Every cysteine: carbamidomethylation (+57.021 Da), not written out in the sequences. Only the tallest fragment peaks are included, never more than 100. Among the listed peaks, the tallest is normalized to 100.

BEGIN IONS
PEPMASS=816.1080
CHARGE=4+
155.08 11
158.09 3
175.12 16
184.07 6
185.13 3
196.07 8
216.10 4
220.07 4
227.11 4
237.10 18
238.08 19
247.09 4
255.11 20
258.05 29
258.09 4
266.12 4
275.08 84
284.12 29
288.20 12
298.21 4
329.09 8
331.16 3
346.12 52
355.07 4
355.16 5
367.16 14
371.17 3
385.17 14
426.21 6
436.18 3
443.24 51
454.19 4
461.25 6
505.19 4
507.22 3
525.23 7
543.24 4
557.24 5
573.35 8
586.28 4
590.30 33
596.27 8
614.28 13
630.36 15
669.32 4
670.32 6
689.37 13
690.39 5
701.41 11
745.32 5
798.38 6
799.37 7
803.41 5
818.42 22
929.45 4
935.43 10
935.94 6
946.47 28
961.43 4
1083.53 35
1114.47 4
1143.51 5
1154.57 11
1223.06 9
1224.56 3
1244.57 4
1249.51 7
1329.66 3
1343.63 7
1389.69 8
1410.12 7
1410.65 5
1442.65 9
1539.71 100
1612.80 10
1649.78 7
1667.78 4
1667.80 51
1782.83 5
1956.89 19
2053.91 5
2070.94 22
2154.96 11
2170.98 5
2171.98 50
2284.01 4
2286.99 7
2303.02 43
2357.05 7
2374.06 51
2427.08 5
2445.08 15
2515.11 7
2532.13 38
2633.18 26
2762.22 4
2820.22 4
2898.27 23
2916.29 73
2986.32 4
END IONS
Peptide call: NCAPGETSAAMTNSSDKPCQAHQEVFPGNR (99%)
Elemental formula: C131H205N43O49S3
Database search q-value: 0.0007
Order not shown by the fragments: N1-C2, P4-G5, C19-Q20, P27-N29
Fragment assignments:
155.08 → internal PG
158.09 → y1-NH3+
175.12 → y1+
216.10 → internal TN
247.09 → a2+
258.05 → b2-NH3+
258.09 → internal PC
275.08 → b2+
284.12 → internal PGE
329.09 → b3-NH3+
331.16 → internal SDK
346.12 → b3+
355.16 → internal APGE
385.17 → internal PGET
426.21 → y4-NH3+
443.24 → y4+
590.30 → y5+
689.37 → y6+
818.42 → y7+
929.45 → y8-NH3+
935.43 → y16++
946.47 → y8+
1083.53 → y9+
1143.51 → y20-NH3++
1154.57 → y10+
1223.06 → y22++
1442.65 → y12+
1539.71 → y13+
1649.78 → y14-H2O+
1667.80 → y14+
1782.83 → y15+
1956.89 → y17+
2053.91 → y18-NH3+
2070.94 → y18+
2154.96 → y19-NH3+
2171.98 → y19+
2303.02 → y20+
2357.05 → y21-NH3+
2374.06 → y21+
2427.08 → y22-H2O+
2445.08 → y22+
2515.11 → y23-NH3+
2532.13 → y23+
2633.18 → y24+
2762.22 → y25+

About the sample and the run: Source organism: Cricetulus griseus. Experimental condition: strain: CHO cells; material: cells; extract: membrane fraction. The protease used was trypsin. Source instrument: Q Exactive HF. Multiply charged fragments may be listed at their singly charged m/z, since the data were charge-deconvoluted.